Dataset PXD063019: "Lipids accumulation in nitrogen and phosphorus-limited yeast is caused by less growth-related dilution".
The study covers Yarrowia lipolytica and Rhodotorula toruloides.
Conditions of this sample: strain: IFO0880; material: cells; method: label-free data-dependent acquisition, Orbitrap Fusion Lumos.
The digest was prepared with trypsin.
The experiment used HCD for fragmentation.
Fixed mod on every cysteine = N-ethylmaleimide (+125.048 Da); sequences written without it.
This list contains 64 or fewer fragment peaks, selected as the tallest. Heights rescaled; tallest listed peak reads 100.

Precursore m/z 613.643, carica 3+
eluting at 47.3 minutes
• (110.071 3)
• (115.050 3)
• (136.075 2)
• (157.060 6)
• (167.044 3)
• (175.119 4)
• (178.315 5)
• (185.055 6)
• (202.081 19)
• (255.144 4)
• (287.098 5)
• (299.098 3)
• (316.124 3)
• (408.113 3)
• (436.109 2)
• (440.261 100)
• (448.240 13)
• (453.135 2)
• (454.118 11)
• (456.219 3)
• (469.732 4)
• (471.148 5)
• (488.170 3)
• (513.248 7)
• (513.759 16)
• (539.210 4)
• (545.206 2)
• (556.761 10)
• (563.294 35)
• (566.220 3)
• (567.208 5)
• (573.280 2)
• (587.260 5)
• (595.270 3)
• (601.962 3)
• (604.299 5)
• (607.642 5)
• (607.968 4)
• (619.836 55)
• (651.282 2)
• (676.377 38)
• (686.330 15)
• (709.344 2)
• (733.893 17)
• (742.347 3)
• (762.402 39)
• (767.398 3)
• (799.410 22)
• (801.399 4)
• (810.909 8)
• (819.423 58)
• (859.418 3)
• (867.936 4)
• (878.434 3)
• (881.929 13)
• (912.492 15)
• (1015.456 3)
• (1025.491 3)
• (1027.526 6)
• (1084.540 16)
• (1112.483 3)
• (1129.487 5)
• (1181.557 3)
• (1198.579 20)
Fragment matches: 175.119 = y1, 440.261 = y4, 448.240 = y8 2+, 513.759 = y9 2+, 563.294 = y10 2+, 619.836 = y11 2+, 676.377 = y12 2+, 733.893 = y13 2+, 762.402 = y14 2+, 819.423 = y15 2+, 202.081 = b2, 316.124 = b3, 488.170 = b5, 255.144 = y2-NH3, 810.909 = y15-NH3 2+, 867.936 = y16-NH3 2+, 185.055 = b2-NH3, 299.098 = b3-NH3, 471.148 = b5-NH3, 607.642 = precursor-H2O 3+, 607.968 = precursor-NH3 3+, 287.098 = int NGD, 456.219 = int PSRD
Top hit: SNNGDIIVMPSRDPAPR - secure, 99%
Molecular formula: C76H127N25O26S | Matched intensity: 65% | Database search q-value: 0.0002 | Residues the ladder does not order: S1-N2, P10-D13, P14-P16